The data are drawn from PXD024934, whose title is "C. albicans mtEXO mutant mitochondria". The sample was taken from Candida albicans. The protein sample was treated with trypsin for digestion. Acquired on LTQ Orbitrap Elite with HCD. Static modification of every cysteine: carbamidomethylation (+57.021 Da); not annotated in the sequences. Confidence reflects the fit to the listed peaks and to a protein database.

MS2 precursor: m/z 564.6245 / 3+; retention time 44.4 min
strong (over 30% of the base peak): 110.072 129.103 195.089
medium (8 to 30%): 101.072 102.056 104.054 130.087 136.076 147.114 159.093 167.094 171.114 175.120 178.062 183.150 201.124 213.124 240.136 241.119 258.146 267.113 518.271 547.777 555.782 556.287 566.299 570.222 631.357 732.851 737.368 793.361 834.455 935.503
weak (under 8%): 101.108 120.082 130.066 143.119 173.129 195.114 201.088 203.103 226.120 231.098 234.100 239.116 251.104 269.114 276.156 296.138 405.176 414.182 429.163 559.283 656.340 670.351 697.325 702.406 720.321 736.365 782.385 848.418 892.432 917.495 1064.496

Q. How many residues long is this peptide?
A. Its length is 14 residues.

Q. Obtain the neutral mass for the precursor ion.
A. Using (m/z − 1.00728) × 3, the mass is 1690.852 Da.

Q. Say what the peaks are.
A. 147.114 (y1); 276.156 (y2); 720.321 (y5); 848.418 (y6); 1064.496 (y8); 697.325 (y11^2); 732.851 (y12^2); 782.385 (y13^2); 129.103 (y1-H2O); 130.087 (y1-NH3); 258.146 (y2-H2O); 130.066 (y2-NH3^2); 101.108 (a1); 102.056 (E immonium); 159.093 (W immonium)

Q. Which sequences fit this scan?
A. KVASLESEKEEWEK 0.99

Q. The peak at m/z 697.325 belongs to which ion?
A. The ion observed at m/z 697.325 is y11^2. It represents the last 11 residues (SLESEKEEWEK), charge 2+.

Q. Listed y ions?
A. y1, y2, y5, y6, y8, y11, y12 and y13.

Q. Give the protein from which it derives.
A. Tropomyosin (TPM2, A0A1D8PTR7), residues 122 to 135.